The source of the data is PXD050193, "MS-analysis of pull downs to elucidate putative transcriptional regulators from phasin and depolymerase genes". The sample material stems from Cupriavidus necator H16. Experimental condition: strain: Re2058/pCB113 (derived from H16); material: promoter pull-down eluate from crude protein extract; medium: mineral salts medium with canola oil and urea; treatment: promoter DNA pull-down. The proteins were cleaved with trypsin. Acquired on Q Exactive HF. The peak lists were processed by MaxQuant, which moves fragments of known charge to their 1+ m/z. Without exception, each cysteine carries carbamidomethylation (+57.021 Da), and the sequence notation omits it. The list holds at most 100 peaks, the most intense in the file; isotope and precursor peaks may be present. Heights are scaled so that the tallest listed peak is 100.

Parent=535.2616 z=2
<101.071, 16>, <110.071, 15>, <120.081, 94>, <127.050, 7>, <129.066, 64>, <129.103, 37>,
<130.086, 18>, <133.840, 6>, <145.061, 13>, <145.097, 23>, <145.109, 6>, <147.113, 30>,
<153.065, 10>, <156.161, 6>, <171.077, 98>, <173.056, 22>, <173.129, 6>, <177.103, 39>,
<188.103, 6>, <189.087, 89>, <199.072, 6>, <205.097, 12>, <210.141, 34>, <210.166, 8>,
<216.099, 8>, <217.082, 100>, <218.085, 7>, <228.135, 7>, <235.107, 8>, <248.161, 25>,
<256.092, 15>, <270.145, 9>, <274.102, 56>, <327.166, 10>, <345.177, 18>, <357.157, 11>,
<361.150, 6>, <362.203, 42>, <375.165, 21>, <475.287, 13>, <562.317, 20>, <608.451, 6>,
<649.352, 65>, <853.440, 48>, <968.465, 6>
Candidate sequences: {"TDGFSSINTK": "99%"}
Theoretical neutral mass: 1068.5088 Da
Explained intensity: 69%
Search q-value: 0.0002
Observed mass: 1068.509 Da
Order not fixed by the main ion series: none
Annotated peaks:
F immonium 120.081
y_1-H2O 129.103
y_1-NH3 130.086
internal DG-CO 145.061
y_1 147.113
internal DG 173.056
internal GF-CO 177.103
internal NT-CO 188.103
a_2 189.087
b_2-H2O 199.072
internal GF 205.097
internal NT 216.099
b_2 217.082
b_2 isotope 218.085
internal IN 228.135
internal FS 235.107
y_2 248.161
b_3-H2O 256.092
b_3 274.102
y_3-NH3 345.177
y_3 362.203
y_4 475.287
y_5 562.317
y_6 649.352
y_8 853.440
y_9 968.465